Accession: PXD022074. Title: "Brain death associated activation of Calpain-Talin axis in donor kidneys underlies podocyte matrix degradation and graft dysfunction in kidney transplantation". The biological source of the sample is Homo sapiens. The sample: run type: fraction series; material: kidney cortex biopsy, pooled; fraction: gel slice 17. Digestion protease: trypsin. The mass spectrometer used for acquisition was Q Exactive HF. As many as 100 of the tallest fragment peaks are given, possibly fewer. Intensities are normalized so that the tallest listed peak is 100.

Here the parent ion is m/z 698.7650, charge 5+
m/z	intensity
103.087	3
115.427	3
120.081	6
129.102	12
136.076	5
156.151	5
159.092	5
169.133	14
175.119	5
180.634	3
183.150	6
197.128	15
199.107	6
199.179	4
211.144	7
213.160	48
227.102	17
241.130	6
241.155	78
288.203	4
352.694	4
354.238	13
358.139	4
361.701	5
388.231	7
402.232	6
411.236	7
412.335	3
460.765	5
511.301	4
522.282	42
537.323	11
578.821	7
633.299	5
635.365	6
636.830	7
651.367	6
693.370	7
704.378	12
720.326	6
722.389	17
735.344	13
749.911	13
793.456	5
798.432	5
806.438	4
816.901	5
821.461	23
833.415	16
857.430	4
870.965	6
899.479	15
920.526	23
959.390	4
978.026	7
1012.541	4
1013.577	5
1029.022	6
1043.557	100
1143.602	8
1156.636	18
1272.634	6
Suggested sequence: GPRPVQSVVPEMEESGAQLLLEMLTFNPHKR
Match probability: 90%
Monoisotopic mass: 3488.7908 Da | Precursor error: -0.6 ppm | Matched intensity: 29% | Bonds covered: 14 of 30 | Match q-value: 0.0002 | From protein: Cyclin-dependent kinase 4 (CDK4, P11802) | Residues: 253-283 | Species: Homo sapiens | Stretches of unproven order: G1-Q6, P10-E14, S15-L19, M23-L24, P28-K30
Ion assignments:
120.081	F immonium
175.119	y1
352.694	b7-H2O++
358.139	internal PEM
361.701	b7++
402.232	b8-H2O++
411.236	b8++
460.765	b9++
537.323	y4
635.365	b6
636.830	y10++
651.367	y5
693.370	y11++
704.378	b7-H2O
722.389	b7
749.911	y12++
798.432	y6
821.461	b8
857.430	y22+++
899.479	y7
920.526	b9
978.026	y17++
1143.602	y9
1272.634	y10